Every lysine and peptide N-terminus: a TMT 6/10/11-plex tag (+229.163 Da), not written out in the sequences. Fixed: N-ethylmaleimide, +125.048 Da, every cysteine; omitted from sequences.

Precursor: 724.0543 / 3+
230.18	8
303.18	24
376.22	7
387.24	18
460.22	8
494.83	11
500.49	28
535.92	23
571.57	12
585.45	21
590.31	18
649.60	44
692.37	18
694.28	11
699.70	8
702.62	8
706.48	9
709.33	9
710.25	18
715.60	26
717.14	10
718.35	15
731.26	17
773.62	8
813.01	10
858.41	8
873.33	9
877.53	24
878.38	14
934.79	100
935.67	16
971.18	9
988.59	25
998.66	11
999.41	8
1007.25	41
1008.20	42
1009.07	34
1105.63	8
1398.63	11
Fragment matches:
303.18 y3 +GAR
710.25 y6 +YED
873.33 y7 +Y
699.70 y12^2
773.62 b2 +WK
387.24 b2^2
500.49 b4^2 +PE
535.92 b5^2 +A
585.45 b6^2 +V
649.60 b7^2 +Q
731.26 b8^2 +Y
934.79 b11^2 +YED
998.66 b13^2 +GA
692.37 y6-H2O
718.35 p-H2O^3
Proposed peptide: WKPEAVQYYEDGAR (near certain)
PTMs: only the fixed ones
Monoisotopic mass: 2169.1260 Da
Precursor error: +6.9 ppm
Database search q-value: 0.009
Protein: Serine/threonine-protein phosphatase PGAM5, mitochondrial (Pgam5, Q8BX10)
Location: 189-202
Neutral mass: 2169.141 Da

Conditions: Taxonomy: Mus musculus. Tissue homogenized with TCEP and iodoacetamide or NEM alkylation, LysC/trypsin digestion, C18 SPE; nanoLC C18 180 min gradient, data-dependent MS/MS on Orbitrap (Fusion/Velos), some experiments with TMT SPS-MS3 quantitation. Cleavage enzyme: trypsin. Acquisition details: instrument LTQ Orbitrap Velos, fragmentation CID. Expect fragment mass errors of up to 0.5 m/z.